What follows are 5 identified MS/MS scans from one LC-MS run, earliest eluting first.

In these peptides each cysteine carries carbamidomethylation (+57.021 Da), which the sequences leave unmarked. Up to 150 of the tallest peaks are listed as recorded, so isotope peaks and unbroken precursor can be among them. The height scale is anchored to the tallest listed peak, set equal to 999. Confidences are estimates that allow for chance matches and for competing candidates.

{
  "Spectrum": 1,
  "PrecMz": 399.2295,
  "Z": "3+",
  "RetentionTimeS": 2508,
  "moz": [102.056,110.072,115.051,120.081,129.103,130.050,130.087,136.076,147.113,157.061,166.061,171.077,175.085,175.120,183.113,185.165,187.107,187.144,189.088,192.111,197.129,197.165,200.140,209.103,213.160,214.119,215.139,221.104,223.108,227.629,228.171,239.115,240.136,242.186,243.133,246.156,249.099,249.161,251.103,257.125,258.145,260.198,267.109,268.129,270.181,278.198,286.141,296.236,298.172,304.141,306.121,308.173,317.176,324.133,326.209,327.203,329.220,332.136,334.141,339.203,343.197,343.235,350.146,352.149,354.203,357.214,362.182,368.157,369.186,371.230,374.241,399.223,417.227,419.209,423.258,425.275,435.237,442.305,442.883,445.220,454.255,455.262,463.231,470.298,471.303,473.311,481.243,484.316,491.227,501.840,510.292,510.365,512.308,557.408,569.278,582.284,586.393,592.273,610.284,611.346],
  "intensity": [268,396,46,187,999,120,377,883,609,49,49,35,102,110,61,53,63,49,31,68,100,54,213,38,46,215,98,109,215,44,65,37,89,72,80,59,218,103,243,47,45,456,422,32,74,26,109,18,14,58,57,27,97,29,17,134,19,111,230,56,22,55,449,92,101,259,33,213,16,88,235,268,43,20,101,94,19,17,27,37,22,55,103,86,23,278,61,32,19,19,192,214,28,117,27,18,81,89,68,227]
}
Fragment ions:
y1: 147.11
y2: 260.20
y3: 374.24
y4: 473.31
y5: 586.39
b2: 267.11
b3: 368.16
b4: 481.24
b5: 610.28
y1-H2O: 129.10
y1-NH3: 130.09
y2-H2O: 242.19
y3-NH3: 357.21
b2-H2O: 249.10
b3-H2O: 350.15
b4-H2O: 463.23
b5-H2O: 592.27
a1: 102.06
a2: 239.12
internal LVN: 327.20
H immonium: 110.07
Call: EHTLELVNLK (0.99)
Theoretical neutral mass: 1194.6608 Da; Precursor error: +4.9 ppm; Order taken from the database: E1-H2

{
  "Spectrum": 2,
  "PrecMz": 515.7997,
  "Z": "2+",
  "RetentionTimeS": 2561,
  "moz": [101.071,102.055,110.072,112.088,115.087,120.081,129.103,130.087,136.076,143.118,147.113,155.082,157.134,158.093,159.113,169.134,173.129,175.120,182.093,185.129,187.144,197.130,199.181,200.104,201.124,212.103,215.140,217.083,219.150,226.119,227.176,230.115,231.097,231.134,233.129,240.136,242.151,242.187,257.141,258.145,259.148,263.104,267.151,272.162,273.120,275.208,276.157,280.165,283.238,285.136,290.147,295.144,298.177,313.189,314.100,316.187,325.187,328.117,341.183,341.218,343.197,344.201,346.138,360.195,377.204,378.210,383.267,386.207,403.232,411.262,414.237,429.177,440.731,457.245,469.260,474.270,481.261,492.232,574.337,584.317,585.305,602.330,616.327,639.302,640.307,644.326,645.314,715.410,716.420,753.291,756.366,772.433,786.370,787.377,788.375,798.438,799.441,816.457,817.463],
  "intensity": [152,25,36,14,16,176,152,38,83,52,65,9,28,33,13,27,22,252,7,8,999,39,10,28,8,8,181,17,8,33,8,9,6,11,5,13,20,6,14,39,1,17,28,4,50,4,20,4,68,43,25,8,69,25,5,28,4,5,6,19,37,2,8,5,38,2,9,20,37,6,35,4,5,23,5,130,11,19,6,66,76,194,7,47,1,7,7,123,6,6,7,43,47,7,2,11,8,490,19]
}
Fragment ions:
y1: 175.12
y2: 290.15
y3: 403.23
y4: 474.27
y5: 602.33
y6: 715.41
y7: 816.46
b2: 215.14
b3: 316.19
y1-NH3: 158.09
y2-NH3: 273.12
y3-NH3: 386.21
y4-NH3: 457.25
y5-H2O: 584.32
y5-NH3: 585.31
y7-H2O: 798.44
b2-H2O: 197.13
b3-H2O: 298.18
b4-H2O: 411.26
a2: 187.14
internal AI-CO: 157.13
internal AI: 185.13
internal QA: 200.10
internal LQ: 242.15
internal LQA: 313.19
internal TLQ-H2O: 325.19
internal TLQ: 343.20
internal TLQA: 414.24
Q immonium: 101.07
R-NH3 immonium: 112.09
internal TLQ isotope: 344.20
y7-H2O isotope: 799.44
y7 isotope: 817.46
Call: TITLQAIDR (0.99)
Theoretical neutral mass: 1029.5819 Da; Precursor error: +2.9 ppm; Order taken from the database: T1-I2

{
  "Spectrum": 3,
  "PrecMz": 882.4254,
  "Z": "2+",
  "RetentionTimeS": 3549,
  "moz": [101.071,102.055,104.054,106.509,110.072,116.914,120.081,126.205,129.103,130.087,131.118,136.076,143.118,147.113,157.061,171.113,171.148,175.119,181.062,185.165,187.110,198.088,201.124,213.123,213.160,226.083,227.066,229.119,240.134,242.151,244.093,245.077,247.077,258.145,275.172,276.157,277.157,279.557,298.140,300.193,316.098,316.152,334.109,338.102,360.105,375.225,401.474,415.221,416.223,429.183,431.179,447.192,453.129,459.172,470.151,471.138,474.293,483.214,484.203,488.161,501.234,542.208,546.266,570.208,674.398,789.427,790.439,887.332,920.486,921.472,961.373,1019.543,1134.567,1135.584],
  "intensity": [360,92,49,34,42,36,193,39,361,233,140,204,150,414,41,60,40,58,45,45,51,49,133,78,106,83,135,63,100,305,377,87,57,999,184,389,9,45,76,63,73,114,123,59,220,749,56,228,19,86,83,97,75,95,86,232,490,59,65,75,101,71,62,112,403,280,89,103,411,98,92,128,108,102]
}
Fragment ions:
y1: 147.11
y2: 276.16
y3: 375.23
y4: 474.29
y6: 674.40
y7: 789.43
y8: 920.49
y9: 1019.54
y10: 1134.57
b3: 258.15
b5: 501.23
y1-H2O: 129.10
y1-NH3: 130.09
b3-H2O: 240.13
b5-H2O: 483.21
b5-NH3: 484.20
internal GL-CO: 143.12
internal GL: 171.11
internal LV-CO: 185.17
internal SL: 201.12
internal LV: 213.16
internal DE-H2O: 227.07
internal VE: 229.12
internal LQ: 242.15
internal QD: 244.09
internal DE: 245.08
internal MD: 247.08
internal DSL-H2O: 298.14
internal SLV: 300.19
internal MDS-H2O: 316.10
internal DSL: 316.15
internal MDS: 334.11
internal DED: 360.11
internal DSLV: 415.22
internal MDSL: 447.19
internal DEDV: 459.17
internal QDED: 488.16
Q immonium: 101.07
E immonium: 102.06
M immonium: 104.05
internal DSLV isotope: 416.22
Call: SGLQDEDVMDSLVVEK (0.99)
Theoretical neutral mass: 1762.8295 Da; Precursor error: +3.8 ppm; Order taken from the database: S1-L3, Q4-D5, S11-L12

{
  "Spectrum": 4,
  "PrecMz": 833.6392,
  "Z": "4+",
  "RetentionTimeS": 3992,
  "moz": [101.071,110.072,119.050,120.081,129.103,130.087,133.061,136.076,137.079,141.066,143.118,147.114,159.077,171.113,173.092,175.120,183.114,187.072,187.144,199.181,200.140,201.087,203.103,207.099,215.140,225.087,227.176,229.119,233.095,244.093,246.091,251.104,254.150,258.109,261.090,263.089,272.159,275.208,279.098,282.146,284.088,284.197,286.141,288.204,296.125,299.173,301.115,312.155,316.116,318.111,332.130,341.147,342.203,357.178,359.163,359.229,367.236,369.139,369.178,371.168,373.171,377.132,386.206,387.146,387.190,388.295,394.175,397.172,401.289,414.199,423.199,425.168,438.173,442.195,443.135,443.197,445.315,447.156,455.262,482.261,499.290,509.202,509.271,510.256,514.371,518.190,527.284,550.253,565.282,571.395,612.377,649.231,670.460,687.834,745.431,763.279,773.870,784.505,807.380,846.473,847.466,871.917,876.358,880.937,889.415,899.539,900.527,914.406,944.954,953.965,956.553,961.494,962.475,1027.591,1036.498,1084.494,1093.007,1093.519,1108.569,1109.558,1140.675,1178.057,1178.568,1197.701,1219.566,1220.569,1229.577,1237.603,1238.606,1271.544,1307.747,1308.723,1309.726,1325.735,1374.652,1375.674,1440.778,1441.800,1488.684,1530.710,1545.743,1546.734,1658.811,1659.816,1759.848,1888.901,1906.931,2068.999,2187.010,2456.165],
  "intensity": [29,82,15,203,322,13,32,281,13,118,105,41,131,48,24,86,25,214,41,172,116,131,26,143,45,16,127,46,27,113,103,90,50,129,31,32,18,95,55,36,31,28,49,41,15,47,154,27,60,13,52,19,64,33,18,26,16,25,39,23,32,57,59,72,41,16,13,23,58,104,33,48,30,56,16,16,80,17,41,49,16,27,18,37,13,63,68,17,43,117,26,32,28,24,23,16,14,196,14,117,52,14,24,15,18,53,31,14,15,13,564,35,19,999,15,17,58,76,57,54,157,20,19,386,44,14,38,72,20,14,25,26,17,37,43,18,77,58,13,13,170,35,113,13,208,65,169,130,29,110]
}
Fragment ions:
y1: 147.11
y2: 275.21
y3: 388.30
y4: 445.32
y7: 745.43
y8: 846.47
y9: 961.49
y10: 1108.57
y11: 1237.60
y12: 1374.65
y12++: 687.83
y13: 1488.68
y14: 1545.74
y15: 1658.81
y16: 1759.85
y17: 1906.93
y17++: 953.97
y19++: 1093.01
y21++: 1178.06
y22: 2456.17
b2: 187.07
b3: 258.11
b4: 387.15
b5: 518.19
b6: 649.23
b7: 763.28
b8: 876.36
y1-H2O: 129.10
y1-NH3: 130.09
y16-NH3++: 871.92
y17-H2O: 1888.90
y17-H2O++: 944.95
y19-NH3++: 1084.49
y22-H2O++: 1219.57
b4-H2O: 369.14
a2: 159.08
internal ITG-H2O: 254.15
internal ITG: 272.16
internal GID: 286.14
internal GNE: 301.12
internal DAE: 316.12
internal MMN: 377.13
internal NITG: 386.21
internal TGID: 387.19
internal NEGL: 414.20
internal GNHE: 438.17
internal DAEM: 447.16
H immonium: 110.07
F immonium: 120.08
Y immonium: 136.08
Y immonium isotope: 137.08
y21++ isotope: 1178.57
y11 isotope: 1238.61
y14 isotope: 1546.73
y15 isotope: 1659.82
Call: ADAEMMNITGIDYFTLGNHEFDTGNEGLKK (0.99)
Theoretical neutral mass: 3330.5173 Da; Precursor error: +3.1 ppm; Order taken from the database: A1-D2, G10-I11, D12-Y13, G24-E26
Likely also present: LLDQGIAGDNVGLLLR (2+, m/z 833.98): y1 175.12, b2 227.18, y2 288.20, b3 342.20, y3 401.29, y4 514.37, b5 527.28, y5 571.40, y6 670.46, y7 784.51, y9 956.55, y10 1027.59, y11 1140.68, y12 1197.70, y14 1440.78

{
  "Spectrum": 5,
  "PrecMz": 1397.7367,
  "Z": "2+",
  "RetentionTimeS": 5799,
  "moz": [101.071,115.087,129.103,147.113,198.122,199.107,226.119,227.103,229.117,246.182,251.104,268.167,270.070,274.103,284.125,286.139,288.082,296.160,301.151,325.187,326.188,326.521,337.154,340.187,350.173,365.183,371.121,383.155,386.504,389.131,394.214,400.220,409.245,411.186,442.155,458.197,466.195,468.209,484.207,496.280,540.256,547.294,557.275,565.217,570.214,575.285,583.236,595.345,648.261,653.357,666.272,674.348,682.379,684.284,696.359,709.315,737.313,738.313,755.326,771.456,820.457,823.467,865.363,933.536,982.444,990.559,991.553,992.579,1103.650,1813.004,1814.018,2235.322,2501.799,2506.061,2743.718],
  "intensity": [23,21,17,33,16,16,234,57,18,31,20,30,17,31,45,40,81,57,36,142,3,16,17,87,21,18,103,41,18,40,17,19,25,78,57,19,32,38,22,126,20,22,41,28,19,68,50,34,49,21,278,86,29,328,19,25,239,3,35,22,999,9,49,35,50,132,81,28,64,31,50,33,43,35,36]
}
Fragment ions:
y1: 147.11
y2: 246.18
y3: 409.25
y4: 496.28
y5: 595.35
y7: 820.46
y8: 933.54
y9: 990.56
y10: 1103.65
y17: 1813.00
b3: 296.16
b4: 411.19
b5: 468.21
b6: 583.24
b7: 684.28
b8: 755.33
b10: 982.44
y1-H2O: 129.10
b6-H2O: 565.22
b7-H2O: 666.27
b8-H2O: 737.31
b9-H2O: 865.36
a3: 268.17
internal PQ-CO: 198.12
internal PE-CO: 199.11
internal PQ: 226.12
internal PE: 227.10
internal ID: 229.12
internal SY: 251.10
internal GDT: 274.10
internal GPE: 284.13
internal IDG: 286.14
internal DGD: 288.08
internal TAQ: 301.15
internal PQV: 325.19
internal PEI: 340.19
internal VSY: 350.17
internal DGDT: 389.13
internal TAQV: 400.22
internal PQVSY: 575.29
internal PQVSYV: 674.35
Q immonium: 101.07
internal PQV isotope: 326.19
b8-H2O isotope: 738.31
y17 isotope: 1814.02
Call: [Gln->pyro-Glu]-QAIDGDTAQVGPEIAELLGLPQVSYVK (0.99)
Theoretical neutral mass: 2793.4436 Da; Precursor error: +5.4 ppm; Order taken from the database: Q1-I3, Q9-V10, G11-L17, P21-Q22

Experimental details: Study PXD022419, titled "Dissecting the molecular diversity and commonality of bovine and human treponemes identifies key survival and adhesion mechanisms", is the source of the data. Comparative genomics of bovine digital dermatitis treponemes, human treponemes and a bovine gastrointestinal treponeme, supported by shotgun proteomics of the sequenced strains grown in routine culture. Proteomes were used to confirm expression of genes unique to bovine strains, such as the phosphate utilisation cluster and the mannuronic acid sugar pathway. Digestion of the proteins employed trypsin. These spectra were measured on Q Exactive.